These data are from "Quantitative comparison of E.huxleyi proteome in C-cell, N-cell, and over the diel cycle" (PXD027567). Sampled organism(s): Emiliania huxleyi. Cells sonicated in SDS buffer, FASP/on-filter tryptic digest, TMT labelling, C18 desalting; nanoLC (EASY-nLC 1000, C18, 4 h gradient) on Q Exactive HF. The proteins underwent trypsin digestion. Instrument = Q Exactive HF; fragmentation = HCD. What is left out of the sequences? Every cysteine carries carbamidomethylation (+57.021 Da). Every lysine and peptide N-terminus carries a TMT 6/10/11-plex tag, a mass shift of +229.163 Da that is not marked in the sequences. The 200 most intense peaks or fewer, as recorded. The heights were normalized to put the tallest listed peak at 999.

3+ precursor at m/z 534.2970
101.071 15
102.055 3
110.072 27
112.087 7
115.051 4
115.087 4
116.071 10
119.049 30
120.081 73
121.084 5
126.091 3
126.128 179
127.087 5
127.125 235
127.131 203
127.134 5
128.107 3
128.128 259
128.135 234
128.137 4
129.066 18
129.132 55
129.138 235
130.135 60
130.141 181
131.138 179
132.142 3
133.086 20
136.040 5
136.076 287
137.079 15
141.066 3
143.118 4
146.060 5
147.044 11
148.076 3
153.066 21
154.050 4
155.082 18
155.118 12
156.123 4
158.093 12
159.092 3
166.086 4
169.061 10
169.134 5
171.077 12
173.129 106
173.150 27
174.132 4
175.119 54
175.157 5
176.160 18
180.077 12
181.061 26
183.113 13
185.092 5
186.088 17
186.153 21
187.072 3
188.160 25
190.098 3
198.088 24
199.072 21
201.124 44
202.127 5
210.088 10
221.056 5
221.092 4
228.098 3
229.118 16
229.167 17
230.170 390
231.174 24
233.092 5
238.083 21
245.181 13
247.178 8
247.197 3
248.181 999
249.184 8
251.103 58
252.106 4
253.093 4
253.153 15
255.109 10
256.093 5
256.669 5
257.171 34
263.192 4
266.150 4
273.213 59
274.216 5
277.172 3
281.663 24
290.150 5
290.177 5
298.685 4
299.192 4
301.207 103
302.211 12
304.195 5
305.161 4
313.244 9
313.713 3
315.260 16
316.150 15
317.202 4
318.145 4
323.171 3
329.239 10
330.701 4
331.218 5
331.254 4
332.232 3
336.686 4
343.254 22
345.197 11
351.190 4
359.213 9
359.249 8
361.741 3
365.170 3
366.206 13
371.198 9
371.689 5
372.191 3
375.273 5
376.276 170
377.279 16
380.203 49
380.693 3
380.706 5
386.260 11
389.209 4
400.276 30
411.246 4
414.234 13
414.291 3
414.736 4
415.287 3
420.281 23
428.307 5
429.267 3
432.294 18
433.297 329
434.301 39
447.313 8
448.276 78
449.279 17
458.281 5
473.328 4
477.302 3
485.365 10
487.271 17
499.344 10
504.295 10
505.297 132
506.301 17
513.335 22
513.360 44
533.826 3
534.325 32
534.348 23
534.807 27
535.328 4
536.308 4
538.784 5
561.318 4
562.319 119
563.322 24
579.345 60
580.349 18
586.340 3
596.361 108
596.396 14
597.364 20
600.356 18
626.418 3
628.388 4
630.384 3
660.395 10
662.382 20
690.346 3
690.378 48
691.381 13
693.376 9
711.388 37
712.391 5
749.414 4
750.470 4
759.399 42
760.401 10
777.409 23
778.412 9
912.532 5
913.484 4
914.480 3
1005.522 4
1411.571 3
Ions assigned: y1 (376.276); y2 (433.297); y3 (596.361); y3++ (298.685); y4 (711.388); b1 (301.207); b2 (448.276); b3 (505.297); b4 (562.319); b5 (690.378); b6 (777.409); b8 (1005.522); y1-NH3 (359.249); y2-H2O (415.287); y4-H2O (693.376); b6-H2O (759.399); a1 (273.213); a2 (420.281); a3 (477.302); a4 (534.325); a5 (662.382); a6 (749.414); SLD internal (316.150); Imm-Q (101.071); Imm-F (120.081); Imm-Y (136.076); whole tag (230.170); reporter ion (126.128); reporter ion (127.125); reporter ion (127.131); reporter ion (127.134); reporter ion (128.128); reporter ion (128.135); reporter ion (128.137); reporter ion (129.132); reporter ion (129.138); reporter ion (130.135); reporter ion (130.141); reporter ion (131.138); Imm-F 13C (121.084); reporter ion 13C (132.142); Imm-Y 13C (137.079); whole tag 13C (231.174); a1 13C (274.216); b1 13C (302.211); y1 13C (377.279); y2 13C (434.301); b2 13C (449.279); b3 13C (506.301); a4 13C (535.328); b4 13C (563.322); y3 13C (597.364); b5 13C (691.381); y4 13C (712.391); b6-H2O 13C (760.401); b6 13C (778.412)
Proposed peptides:
1) AFGGQSLDYGK, firm
PTMs: only the fixed ones
Theoretical neutral mass: 1599.8663 Da
Precursor error: +1.8 ppm
Matched intensity: 61%
Cleavages seen: 10 of 10
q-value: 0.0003
Precursor neutral mass: 1599.869 Da
Stretches of unproven order: none